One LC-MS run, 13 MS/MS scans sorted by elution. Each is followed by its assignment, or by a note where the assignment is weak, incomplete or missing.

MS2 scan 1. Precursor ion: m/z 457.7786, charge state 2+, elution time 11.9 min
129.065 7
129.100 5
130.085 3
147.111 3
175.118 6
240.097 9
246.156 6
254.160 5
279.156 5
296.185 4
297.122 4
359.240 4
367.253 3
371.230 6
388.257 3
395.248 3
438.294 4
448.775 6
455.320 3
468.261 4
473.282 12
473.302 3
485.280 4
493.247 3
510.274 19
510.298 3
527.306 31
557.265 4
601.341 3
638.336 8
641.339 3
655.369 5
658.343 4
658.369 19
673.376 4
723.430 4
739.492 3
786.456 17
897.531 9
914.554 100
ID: RRVDQLK, tentative, 55%
Measured neutral mass: 913.543 Da
Peak identities:
mz,ion
147.11,y1 +K
388.26,y3 +QL
527.31,b4
655.37,b5 +Q
129.10,y1-H2O
130.09,y1-NH3
371.23,y3-NH3
485.28,y4-H2O
296.19,b2-NH3
395.25,b3-NH3
510.27,b4-NH3
638.34,b5-NH3
448.78,p-H2O^2
914.55,p

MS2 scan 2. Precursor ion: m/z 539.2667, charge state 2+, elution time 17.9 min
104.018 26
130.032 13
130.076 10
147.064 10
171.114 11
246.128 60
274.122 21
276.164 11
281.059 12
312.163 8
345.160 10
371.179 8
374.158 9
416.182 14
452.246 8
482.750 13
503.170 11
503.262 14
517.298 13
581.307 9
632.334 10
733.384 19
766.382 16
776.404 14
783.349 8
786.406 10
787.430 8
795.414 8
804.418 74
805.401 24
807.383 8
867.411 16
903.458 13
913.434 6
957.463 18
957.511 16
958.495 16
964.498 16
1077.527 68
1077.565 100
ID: C[+71.0371]VATDQLEK, good, 90%
Measured neutral mass: 1076.519 Da
Peak identities:
mz,ion
517.30,y4
632.33,y5 +D
733.38,y6 +T
804.42,y7 +A
452.25,y8^2 +V
274.12,b2 +C[+71.0371]V
345.16,b3 +A
786.41,y7-H2O
913.43,b8-H2O
246.13,a2
1077.53,p
416.18,internal ATDQ

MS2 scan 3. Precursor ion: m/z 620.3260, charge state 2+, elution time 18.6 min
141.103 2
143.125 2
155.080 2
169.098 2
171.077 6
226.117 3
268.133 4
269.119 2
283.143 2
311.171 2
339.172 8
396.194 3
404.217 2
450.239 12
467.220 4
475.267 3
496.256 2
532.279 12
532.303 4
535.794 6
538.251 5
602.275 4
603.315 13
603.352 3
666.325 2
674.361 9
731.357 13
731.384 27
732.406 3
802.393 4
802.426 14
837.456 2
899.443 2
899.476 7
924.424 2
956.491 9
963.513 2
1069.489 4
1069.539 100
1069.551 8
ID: unassigned
Measured neutral mass: 1238.637 Da

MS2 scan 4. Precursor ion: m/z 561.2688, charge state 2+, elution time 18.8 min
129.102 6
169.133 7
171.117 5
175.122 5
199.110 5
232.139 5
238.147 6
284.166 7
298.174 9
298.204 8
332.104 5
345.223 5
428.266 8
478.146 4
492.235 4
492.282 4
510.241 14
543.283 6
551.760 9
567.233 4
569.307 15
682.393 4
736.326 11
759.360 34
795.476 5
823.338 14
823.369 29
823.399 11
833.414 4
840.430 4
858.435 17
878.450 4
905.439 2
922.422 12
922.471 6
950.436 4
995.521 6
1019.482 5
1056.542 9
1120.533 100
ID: none found
Measured neutral mass: 1120.523 Da

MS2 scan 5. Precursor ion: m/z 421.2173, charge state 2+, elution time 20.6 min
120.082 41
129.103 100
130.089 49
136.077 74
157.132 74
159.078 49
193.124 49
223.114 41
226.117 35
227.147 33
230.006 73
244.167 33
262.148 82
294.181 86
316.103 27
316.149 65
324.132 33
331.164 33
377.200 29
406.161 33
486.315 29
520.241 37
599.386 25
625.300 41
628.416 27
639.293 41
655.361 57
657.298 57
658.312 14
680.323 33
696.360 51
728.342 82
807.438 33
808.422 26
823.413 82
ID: no peptide assigned
Measured neutral mass: 840.420 Da

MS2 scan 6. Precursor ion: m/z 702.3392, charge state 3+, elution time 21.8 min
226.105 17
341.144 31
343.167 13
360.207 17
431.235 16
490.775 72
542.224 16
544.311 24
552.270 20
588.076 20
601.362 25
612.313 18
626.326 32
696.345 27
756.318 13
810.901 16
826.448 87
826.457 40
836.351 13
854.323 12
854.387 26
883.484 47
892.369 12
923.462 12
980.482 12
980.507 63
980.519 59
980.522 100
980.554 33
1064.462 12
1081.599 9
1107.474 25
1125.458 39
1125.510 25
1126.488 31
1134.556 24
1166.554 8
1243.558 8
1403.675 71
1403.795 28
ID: no peptide assigned
Measured neutral mass: 2103.996 Da

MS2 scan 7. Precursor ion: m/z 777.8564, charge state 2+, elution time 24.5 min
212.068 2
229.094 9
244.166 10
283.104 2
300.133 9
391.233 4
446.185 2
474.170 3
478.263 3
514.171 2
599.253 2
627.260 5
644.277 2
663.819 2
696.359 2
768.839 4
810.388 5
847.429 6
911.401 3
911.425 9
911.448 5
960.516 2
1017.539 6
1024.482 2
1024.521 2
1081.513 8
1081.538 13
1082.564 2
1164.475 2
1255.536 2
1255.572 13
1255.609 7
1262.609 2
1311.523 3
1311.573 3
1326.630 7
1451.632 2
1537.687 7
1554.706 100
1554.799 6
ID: NNAC[+71.0371]GITNM[+15.9949]ASFPK, good, 90%
Measured neutral mass: 1553.698 Da
Peak identities:
mz,ion
244.17,y2 +PK
391.23,y3 +F
478.26,y4 +S
810.39,y7 +NM[+15.9949]A
911.43,y8 +T
1024.52,y9 +I
1081.54,y10 +G
1255.57,y11 +C[+71.0371]
1326.63,y12 +A
663.82,y12^2
229.09,b2 +NN
300.13,b3 +A
474.17,b4 +C[+71.0371]
644.28,b6 +GI
1164.48,b11
1311.52,b12 +F
847.43,y8-CH4SO
960.52,y9-CH4SO
1017.54,y10-CH4SO
212.07,b2-NH3
283.10,b3-NH3
514.17,b5-NH3
627.26,b6-NH3
446.19,a4
768.84,p-H2O^2
1554.71,p

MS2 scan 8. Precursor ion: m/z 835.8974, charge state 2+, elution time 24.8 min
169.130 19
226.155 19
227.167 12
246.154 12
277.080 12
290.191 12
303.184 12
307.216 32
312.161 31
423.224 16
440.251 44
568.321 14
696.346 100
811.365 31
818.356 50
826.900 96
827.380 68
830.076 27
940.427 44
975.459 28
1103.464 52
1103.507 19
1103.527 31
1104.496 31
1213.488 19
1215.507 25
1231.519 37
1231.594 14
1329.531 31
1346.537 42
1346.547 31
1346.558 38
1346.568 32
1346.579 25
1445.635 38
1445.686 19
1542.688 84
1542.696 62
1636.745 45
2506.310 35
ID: KPVDQYEDC[+71.0371]YLAR, good, 90%
Measured neutral mass: 1669.780 Da
Peak identities:
mz,ion
246.15,y2 +AR
696.35,y5 +C[+71.0371]YL
811.37,y6 +D
940.43,y7 +E
1103.46,y8 +Y
1231.52,y9 +Q
1346.57,y10 +D
1445.64,y11 +V
1542.69,y12 +P
226.16,b2 +KP
440.25,b4 +VD
975.46,b8
1329.53,y10-NH3
307.22,b3-H2O
423.22,b4-NH3
826.90,p-H2O^2
827.38,p-NH3^2

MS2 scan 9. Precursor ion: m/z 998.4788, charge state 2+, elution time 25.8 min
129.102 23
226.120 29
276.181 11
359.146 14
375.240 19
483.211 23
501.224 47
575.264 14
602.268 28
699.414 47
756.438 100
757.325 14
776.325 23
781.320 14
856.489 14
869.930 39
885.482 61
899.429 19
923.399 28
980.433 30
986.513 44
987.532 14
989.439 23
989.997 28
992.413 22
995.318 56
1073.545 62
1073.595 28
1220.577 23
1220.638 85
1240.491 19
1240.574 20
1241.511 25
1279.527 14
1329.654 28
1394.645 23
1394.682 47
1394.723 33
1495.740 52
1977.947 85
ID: AADKDTC[+71.0371]FSTEGPNLVTR, good, 90%
Measured neutral mass: 1994.943 Da
Peak identities:
mz,ion
375.24,y3 +VTR
699.41,y6 +PNL
756.44,y7 +G
885.48,y8 +E
986.51,y9 +T
1073.55,y10 +S
1220.64,y11 +F
1394.68,y12 +C[+71.0371]
1495.74,y13 +T
869.93,y15^2 +KD
501.22,b5
602.27,b6 +T
776.33,b7 +C[+71.0371]
923.40,b8 +F
1240.49,b11 +STE
483.21,b5-H2O
992.41,b9-H2O
1279.53,b12-H2O

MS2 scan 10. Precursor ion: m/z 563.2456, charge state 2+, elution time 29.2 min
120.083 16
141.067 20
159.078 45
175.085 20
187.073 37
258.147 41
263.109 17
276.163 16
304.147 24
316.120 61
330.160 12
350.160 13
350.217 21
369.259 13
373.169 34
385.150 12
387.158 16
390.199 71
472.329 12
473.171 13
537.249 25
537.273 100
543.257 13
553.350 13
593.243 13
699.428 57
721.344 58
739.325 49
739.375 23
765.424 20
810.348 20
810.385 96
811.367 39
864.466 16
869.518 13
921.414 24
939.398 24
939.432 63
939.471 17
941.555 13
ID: none found
Measured neutral mass: 1124.477 Da

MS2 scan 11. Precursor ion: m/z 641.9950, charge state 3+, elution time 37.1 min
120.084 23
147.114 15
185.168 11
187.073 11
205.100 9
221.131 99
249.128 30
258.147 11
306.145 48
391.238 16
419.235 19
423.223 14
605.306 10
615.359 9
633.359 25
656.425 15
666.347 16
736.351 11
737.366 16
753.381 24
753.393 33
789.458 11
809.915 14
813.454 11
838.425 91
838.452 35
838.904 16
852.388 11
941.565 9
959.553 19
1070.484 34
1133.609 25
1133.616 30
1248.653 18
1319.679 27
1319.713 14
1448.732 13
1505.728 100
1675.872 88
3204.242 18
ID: TFGLGEADC[+71.0371]GLRPLFEK, good, 90%
Measured neutral mass: 1922.963 Da
Peak identities:
mz,ion
147.11,y1 +K
423.22,y3 +FE
633.36,y5 +PL
789.46,y6 +R
959.55,y8 +GL
1133.62,y9 +C[+71.0371]
1248.65,y10 +D
1319.68,y11 +A
1448.73,y12 +E
1505.73,y13 +G
753.38,y13^2
809.92,y14^2 +L
1675.87,y15 +G
838.43,y15^2
249.13,b2 +TF
306.15,b3 +G
419.24,b4 +L
258.15,y2-H2O
615.36,y5-H2O
941.57,y8-H2O
221.13,a2
187.07,internal GE

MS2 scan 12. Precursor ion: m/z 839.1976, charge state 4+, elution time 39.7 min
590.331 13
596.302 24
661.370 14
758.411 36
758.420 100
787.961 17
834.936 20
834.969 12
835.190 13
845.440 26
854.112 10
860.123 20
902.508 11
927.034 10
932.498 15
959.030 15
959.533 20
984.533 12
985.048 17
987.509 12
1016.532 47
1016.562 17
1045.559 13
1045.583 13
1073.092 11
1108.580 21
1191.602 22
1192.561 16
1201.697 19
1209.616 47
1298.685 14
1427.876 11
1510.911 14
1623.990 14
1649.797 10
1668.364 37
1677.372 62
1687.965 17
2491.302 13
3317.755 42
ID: none found
Measured neutral mass: 3352.761 Da

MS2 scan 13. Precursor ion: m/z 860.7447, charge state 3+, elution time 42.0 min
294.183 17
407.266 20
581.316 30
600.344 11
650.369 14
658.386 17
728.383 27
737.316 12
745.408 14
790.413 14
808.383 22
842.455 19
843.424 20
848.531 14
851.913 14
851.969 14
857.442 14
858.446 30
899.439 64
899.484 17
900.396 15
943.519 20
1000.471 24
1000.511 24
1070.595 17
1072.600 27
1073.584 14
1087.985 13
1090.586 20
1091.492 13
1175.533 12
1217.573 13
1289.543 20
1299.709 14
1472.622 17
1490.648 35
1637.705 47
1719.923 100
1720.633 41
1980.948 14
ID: AVLTSQETLFGGSDC[+71.0371]TGNFC[+71.0371]LFK, good, 90%
Measured neutral mass: 2579.212 Da
Peak identities:
mz,ion
294.18,y2 +FK
407.27,y3 +L
581.32,y4 +C[+71.0371]
728.38,y5 +F
899.44,y7 +GN
1000.51,y8 +T
1289.54,y10 +DC[+71.0371]
1490.65,y13 +GGS
1637.71,y14 +F
600.34,b6
943.52,b9 +ETL
1090.59,b10 +F
1472.62,y13-H2O
737.32,y13-NH3^2

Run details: Sampled organism(s): Mus musculus. Conditions of this sample: strain: C57BL/6J; material: periodontal ligament, mesial side (compression); treatment: orthodontic tooth movement (Ni-Ti coil spring, 25 gf); time: 14 days. Protease used: trypsin. The spectra were recorded on TripleTOF 5600.